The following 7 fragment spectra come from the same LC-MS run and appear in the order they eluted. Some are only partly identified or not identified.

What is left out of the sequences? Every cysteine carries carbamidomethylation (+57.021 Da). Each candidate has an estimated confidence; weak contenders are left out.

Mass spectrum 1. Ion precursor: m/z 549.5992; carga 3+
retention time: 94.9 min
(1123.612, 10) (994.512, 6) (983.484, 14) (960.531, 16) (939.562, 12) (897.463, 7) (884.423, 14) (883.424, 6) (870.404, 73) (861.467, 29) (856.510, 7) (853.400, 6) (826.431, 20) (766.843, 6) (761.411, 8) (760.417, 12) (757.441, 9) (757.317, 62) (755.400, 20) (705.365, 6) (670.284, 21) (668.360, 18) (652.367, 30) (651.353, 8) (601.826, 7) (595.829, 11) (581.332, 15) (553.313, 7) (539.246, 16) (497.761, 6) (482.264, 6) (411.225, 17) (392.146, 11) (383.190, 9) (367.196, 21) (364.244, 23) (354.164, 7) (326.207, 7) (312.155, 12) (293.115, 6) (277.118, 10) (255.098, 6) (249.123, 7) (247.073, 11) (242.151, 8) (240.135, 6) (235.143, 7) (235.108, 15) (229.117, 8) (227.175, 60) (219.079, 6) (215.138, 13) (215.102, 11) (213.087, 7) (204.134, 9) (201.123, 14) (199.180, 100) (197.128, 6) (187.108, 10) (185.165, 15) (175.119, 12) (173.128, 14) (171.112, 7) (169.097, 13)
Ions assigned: 760.417 [y7] | 861.467 [y8] | 960.531 [y9] | 1123.612 [y10] | 247.073 [b2] | 219.079 [a2]
Possible identities:
* MDFEYVTGEEGLKK picked at isotope +1 [more likely than not]

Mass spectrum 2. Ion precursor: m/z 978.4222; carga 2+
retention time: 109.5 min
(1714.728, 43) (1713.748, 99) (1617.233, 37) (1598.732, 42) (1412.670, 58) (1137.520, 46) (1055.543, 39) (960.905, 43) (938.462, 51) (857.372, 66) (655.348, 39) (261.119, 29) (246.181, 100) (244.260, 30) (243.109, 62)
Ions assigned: 246.181 [y2] | 655.348 [y5] | 1137.520 [y9] | 1412.670 [y11] | 1598.732 [y13] | 1713.748 [y14] | 857.372 [y14++] | 243.109 [b2]
Possible identities:
* NQN(+0.98)GEFQEESHFFDVK [highly likely]
Mass error: -1.8 ppm; Taxon: Aquifex aeolicus

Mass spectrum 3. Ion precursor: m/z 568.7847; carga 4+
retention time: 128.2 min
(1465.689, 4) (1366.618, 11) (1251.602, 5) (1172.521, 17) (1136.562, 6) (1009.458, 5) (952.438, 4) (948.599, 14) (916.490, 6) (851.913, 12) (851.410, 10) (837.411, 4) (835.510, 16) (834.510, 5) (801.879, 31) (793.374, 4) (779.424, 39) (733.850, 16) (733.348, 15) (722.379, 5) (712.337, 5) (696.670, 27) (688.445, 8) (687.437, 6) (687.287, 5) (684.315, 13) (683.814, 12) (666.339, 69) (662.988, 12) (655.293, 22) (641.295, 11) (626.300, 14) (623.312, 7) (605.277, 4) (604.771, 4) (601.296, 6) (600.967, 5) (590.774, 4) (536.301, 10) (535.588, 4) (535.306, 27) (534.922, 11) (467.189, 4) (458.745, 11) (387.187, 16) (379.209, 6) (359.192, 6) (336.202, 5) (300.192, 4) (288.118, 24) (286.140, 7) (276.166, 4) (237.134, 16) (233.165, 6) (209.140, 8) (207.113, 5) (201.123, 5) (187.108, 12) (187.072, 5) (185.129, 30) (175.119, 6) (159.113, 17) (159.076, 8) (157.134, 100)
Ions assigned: 175.119 [y1] | 379.209 [y3] | 666.339 [y6] | 779.424 [y7] | 916.490 [y8] | 458.745 [y8++] | 1251.602 [y11] | 626.300 [y11++] | 1366.618 [y12] | 683.814 [y12++] | 1465.689 [y13] | 733.348 [y13++] | 801.879 [y14++] | 534.922 [y14+++] | 851.410 [y15++] | 600.967 [y16+++] | 662.988 [y18+++] | 696.670 [y19+++] | 185.129 [b2] | 1136.562 [b11] | 157.134 [a2] | 159.076 [int TG] | 187.072 [int GE] | 209.140 [int VH-CO] | 237.134 [int VH] | 286.140 [int GEV] | 288.118 [int TGE] | 336.202 [int VVH] | 387.187 [int TGEV] | 467.189 [int HVDN(+0.98)] | 601.296 [y16+++ isotope] | 684.315 [y12++ isotope] | 733.850 [y13++ isotope] | 851.913 [y15++ isotope]
Possible identities:
* AITGEVVHVDN(+0.98)GYHIMGVFGR [almost certain]
Mass error: -0.4 ppm; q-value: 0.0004; Taxon: Aquifex aeolicus

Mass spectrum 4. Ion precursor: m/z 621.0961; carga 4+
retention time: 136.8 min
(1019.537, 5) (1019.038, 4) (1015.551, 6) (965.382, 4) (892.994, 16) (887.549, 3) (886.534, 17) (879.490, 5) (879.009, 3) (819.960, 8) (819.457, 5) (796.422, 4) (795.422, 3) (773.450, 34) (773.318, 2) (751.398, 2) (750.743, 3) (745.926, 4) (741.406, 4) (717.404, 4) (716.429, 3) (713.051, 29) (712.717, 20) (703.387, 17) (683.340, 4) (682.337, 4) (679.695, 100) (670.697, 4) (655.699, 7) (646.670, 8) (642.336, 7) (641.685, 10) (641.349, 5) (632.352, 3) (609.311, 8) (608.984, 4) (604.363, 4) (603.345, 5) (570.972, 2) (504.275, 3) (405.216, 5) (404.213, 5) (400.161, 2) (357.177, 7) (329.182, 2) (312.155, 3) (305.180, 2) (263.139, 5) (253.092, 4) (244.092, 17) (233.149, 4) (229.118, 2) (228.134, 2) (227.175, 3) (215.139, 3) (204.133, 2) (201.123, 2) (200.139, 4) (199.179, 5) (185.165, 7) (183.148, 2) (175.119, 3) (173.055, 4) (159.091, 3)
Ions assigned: 233.149 [y2] | 604.363 [b10++] | 717.404 [b12++] | 745.926 [b13++] | 819.457 [b14++] | 892.994 [b15++] | 641.349 [b16+++] | 1019.038 [b17++] | 679.695 [b17+++] | 712.717 [b18+++] | 215.139 [y2-H2O] | 185.165 [a2] | 400.161 [int FHD] | 641.685 [b16+++ isotope] | 713.051 [b18+++ isotope] | 819.960 [b14++ isotope] | 1019.537 [b17++ isotope]
Possible identities:
* VIDRPIRPLFPEGFFHDVIIT [highly likely]
Mass error: -1.1 ppm; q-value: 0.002; Taxon: Aquifex aeolicus

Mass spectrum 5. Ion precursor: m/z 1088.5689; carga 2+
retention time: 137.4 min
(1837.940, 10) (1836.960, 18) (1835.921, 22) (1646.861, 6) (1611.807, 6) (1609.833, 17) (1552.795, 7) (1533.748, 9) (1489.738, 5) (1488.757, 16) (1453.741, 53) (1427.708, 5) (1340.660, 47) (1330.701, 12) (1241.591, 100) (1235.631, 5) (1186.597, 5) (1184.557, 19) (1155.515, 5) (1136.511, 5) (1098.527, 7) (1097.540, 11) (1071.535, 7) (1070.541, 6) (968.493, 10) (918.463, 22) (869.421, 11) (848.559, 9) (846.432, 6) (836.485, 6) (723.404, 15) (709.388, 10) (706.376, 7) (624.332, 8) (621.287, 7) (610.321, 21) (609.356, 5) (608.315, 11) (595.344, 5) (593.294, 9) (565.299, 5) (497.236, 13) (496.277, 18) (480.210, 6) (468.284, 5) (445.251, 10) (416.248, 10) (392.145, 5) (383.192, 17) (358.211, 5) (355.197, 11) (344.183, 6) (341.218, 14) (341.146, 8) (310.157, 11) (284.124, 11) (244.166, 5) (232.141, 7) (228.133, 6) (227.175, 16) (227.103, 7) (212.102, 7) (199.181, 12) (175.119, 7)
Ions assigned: 175.119 [y1] | 232.141 [y2] | 445.251 [y4] | 608.315 [y5] | 869.421 [y7] | 968.493 [y8] | 1097.540 [y9] | 1184.557 [y10] | 1241.591 [y11] | 1340.660 [y12] | 1453.741 [y13] | 1552.795 [y14] | 1609.833 [y15] | 1835.921 [y17] | 918.463 [y17++] | 227.175 [b2] | 341.218 [b3] | 624.332 [b6] | 723.404 [b7] | 836.485 [b8] | 706.376 [b7-NH3] | 199.181 [a2] | 212.102 [int NP] | 227.103 [int PE] | 228.133 [int IN] | 284.124 [int PEG] | 341.146 [int NPE] | 383.192 [int PEGV] | 496.277 [int PEGVL] | 595.344 [int PEGVLV]
Possible identities:
* IINPEGVLVGSEVNFYNVGR [almost certain]
Mass error: -4.2 ppm; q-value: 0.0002; Taxon: Aquifex aeolicus

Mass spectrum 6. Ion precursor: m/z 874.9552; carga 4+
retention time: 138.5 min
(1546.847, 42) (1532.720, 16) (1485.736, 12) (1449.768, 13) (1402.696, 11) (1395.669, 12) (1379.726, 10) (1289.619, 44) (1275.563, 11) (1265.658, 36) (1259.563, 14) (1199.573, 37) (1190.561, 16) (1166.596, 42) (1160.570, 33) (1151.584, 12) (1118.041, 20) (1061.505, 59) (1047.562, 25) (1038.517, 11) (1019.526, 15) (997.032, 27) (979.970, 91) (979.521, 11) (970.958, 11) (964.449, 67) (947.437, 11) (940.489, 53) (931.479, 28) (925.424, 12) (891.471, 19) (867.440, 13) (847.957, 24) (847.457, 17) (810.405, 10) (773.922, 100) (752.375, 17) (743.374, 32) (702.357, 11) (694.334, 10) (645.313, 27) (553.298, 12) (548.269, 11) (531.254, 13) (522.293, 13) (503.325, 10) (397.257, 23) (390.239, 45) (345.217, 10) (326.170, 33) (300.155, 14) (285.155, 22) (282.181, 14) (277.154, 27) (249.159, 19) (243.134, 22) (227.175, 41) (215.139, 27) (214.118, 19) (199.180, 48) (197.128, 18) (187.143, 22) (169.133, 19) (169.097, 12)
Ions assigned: 397.257 [y3] | 891.471 [y7] | 1019.526 [y8] | 1166.596 [y9] | 1265.658 [y10] | 1546.847 [y13] | 773.922 [y13++] | 847.457 [y14++] | 940.489 [y16++] | 997.032 [y17++] | 1047.562 [y18++] | 214.118 [b2] | 285.155 [b3] | 964.449 [b9] | 1061.505 [b10] | 531.254 [b10++] | 1160.570 [b11] | 1289.619 [b12] | 645.313 [b12++] | 1402.696 [b13] | 752.375 [b14++] | 931.479 [y16-H2O++] | 1485.736 [b14-H2O] | 743.374 [b14-H2O++] | 169.097 [int PA] | 169.133 [int PV-CO] | 187.143 [int LT-CO] | 197.128 [int PV] | 215.139 [int LT] | 243.134 [int EL] | 282.181 [int PAI] | 300.155 [int LEG] | 326.170 [int EPV] | 847.957 [y14++ isotope]
Possible identities:
* VNALNEHGEPVELTLEGFPAIVFQHELDHLK picked at isotope +1 [almost certain]
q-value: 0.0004; Taxon: Aquifex aeolicus

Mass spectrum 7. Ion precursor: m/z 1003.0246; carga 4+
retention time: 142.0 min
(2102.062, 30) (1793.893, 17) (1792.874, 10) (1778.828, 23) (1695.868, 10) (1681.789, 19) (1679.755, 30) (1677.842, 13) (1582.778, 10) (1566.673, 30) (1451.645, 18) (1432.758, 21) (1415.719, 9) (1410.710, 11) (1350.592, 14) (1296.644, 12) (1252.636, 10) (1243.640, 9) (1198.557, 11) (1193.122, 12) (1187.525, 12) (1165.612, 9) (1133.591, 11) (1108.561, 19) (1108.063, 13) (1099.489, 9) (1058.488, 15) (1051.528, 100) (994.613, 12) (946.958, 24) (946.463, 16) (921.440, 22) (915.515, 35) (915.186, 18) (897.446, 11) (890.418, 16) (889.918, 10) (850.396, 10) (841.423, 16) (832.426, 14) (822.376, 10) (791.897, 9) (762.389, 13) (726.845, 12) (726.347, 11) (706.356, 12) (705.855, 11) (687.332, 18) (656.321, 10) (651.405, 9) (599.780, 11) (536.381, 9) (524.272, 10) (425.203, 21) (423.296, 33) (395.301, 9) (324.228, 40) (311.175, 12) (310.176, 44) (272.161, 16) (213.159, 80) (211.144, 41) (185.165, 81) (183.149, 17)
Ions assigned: 310.176 [y2] | 425.203 [y3] | 524.272 [y4] | 687.332 [y5] | 850.396 [y6] | 921.440 [y7] | 1058.488 [y8] | 1187.525 [y9] | 1350.592 [y10] | 1451.645 [y11] | 1566.673 [y12] | 1679.755 [y13] | 1778.828 [y14] | 889.918 [y14++] | 946.463 [y15++] | 2102.062 [y17] | 1051.528 [y17++] | 1108.063 [y18++] | 1193.122 [y20++] | 1243.640 [y21++] | 213.159 [b2] | 1133.591 [b11] | 1296.644 [b12] | 1410.710 [b13] | 705.855 [b13++] | 762.389 [b14++] | 841.423 [b16++] | 832.426 [b16-H2O++] | 185.165 [a2] | 183.149 [int IP-CO] | 211.144 [int IP] | 272.161 [int LTG] | 324.228 [int LIP] | 423.296 [int PLIV] | 536.381 [int PLIVI] | 651.405 [int PLIVID] | 706.356 [b13++ isotope] | 890.418 [y14++ isotope] | 946.958 [y15++ isotope] | 1108.561 [y18++ isotope]
Possible identities:
* LVVN(+0.98)GLDAHNVYNLTGLIPLIVIDTYEHAYYVDYK [more likely than not]
* LVVNGLDAHN(+0.98)VYNLTGLIPLIVIDTYEHAYYVDYK [less likely]
Taxon: Aquifex aeolicus

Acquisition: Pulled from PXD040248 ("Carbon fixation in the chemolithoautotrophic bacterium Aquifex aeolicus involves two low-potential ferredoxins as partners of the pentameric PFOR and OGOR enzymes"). The sample was sourced from Aquifex aeolicus. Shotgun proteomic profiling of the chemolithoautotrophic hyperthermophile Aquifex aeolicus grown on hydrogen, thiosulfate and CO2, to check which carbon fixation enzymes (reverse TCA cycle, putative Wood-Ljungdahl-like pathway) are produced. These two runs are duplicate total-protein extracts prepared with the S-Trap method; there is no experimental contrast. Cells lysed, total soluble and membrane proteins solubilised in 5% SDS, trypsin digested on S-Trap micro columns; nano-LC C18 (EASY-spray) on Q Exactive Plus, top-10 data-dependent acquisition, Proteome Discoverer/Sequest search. Sample conditions: strain: VF5; material: cells; medium: SME mineral medium with thiosulfate under H2/CO2; time: late exponential phase; extract: total protein extract (5% SDS), S-Trap digestion. Peptides were produced with trypsin as the protease. Fragmentation technique: HCD.